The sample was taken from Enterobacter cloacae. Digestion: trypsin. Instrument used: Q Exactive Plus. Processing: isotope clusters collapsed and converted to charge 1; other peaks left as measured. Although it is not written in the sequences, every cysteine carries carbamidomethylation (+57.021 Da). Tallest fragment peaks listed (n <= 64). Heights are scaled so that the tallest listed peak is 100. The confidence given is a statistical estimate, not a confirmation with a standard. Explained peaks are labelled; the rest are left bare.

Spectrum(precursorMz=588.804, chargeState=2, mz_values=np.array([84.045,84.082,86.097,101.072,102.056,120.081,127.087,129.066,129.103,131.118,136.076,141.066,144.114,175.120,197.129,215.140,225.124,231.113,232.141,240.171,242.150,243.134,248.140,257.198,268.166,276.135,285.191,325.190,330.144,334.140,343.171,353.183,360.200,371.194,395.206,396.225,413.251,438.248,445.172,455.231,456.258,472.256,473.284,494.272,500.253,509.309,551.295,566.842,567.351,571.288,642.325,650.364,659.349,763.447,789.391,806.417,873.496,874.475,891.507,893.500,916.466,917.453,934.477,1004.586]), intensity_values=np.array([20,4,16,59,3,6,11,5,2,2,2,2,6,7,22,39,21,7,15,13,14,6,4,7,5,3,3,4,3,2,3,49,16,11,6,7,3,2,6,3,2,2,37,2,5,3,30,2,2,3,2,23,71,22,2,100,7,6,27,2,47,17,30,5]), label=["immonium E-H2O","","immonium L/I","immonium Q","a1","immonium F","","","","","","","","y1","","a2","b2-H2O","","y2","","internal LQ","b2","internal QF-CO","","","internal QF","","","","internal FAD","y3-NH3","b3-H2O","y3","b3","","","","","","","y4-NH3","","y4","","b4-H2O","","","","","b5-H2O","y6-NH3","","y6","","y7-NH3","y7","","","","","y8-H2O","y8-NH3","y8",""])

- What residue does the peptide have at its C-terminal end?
  Arginine (R).

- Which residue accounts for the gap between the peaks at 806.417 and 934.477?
  Gap of 128.060 observed, consistent with residue mass 128.059 for glutamine (Q).

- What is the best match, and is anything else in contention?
  ELQFADLQGR
How sure: firm, 99%

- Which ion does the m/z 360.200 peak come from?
  m/z 360.200 is due to y3, that is, the last 3 residues (QGR), charge 1+.